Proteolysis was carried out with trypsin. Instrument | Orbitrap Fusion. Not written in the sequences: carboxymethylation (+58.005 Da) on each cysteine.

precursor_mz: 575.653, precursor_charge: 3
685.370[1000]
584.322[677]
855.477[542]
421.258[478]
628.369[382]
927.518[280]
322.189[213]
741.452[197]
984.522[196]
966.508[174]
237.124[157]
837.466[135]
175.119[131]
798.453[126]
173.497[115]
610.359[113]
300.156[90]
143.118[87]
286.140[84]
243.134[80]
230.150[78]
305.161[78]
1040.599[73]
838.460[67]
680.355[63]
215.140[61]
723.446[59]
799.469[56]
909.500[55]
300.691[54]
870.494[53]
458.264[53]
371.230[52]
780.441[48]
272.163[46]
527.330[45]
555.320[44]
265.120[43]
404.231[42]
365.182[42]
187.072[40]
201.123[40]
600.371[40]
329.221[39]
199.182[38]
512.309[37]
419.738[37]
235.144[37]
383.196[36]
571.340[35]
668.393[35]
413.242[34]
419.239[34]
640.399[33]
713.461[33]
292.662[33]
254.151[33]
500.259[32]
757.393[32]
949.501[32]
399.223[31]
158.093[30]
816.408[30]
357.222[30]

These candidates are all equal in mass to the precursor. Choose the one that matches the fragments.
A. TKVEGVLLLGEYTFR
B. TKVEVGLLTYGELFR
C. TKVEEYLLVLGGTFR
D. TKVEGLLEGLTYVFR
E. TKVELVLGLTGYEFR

TKVEGLLEGLTYVFR, labeled D. Matched ions (b and y): 5 for A, 5 for B, 5 for C, 18 for D and 6 for E.

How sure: 90%
Fragment annotation: 175.119 y(1); 322.189 y(2); 421.258 y(3); 584.322 y(4); 292.662 y(4) 2+; 685.370 y(5); 798.453 y(6); 855.477 y(7); 984.522 y(8); 230.150 b(2); 329.221 b(3); 458.264 b(4); 628.369 b(6); 741.452 b(7); 371.230 b(7) 2+; 870.494 b(8); 927.518 b(9); 1040.599 b(10); 158.093 y(1)-NH3; 305.161 y(2)-NH3; 404.231 y(3)-NH3; 780.441 y(6)-H2O; 837.466 y(7)-H2O; 838.460 y(7)-NH3; 419.239 y(7)-H2O 2+; 966.508 y(8)-H2O; 610.359 b(6)-H2O; 723.446 b(7)-H2O; 909.500 b(9)-H2O; 600.371 a(6); 713.461 a(7); 187.072 int EG; 215.140 int LT; 237.124 int TY-CO; 243.134 int LE; 254.151 int GLT-H2O; 265.120 int TY; 272.163 int GLT; 286.140 int VEG; 300.156 int EGL; 399.223 int VEGL; 413.242 int EGLL; 419.738 y(7)-H2O 2+ M+1